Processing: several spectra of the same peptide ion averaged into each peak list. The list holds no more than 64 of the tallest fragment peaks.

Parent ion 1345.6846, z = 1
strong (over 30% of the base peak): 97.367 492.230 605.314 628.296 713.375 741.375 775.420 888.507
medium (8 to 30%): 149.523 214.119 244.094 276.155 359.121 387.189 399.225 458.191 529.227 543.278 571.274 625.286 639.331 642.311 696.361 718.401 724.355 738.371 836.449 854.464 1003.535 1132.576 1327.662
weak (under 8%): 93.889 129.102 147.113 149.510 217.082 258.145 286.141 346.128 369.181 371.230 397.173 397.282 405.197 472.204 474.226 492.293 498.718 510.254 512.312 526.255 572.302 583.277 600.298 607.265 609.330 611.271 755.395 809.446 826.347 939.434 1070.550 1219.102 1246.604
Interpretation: VNEDLGLLSEEK 0.99
Formula: C57H96N14O23
Monoisotopic mass: 1344.6773 Da
Matched intensity: 76%
Backbone bonds with an ion: 11 of 11
Protein match: Fumarate hydratase class II (fumC, P05042)
Position in protein: 58-69
Labelled peaks: y1 147.113; y2 276.155; y3 405.197; y4 492.230; y5 605.314; y6 718.401; y7 775.420; y8 888.507; y9 1003.535; y10 1132.576; y11 1246.604; b2 214.119; b4 458.191; b5 571.274; b6 628.296; b7 741.375; b8 854.464; b10 1070.550; y1-H2O 129.102; y2-H2O 258.145; y3-H2O 387.189; y4-H2O 474.226; b6-NH3 611.271; b7-NH3 724.355; b8-H2O 836.449; a5 543.278; a6 600.298; a7 713.375; precursor-H2O 1327.662; internal SE 217.082; internal NE 244.094; internal DLG 286.141; internal SEE 346.128; internal NED 359.121; internal GLLS 371.230; internal LGLL 397.282; internal DLGL 399.225; internal NEDL 472.204

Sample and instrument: The sample was sourced from Escherichia coli. Acquired with HCD fragmentation.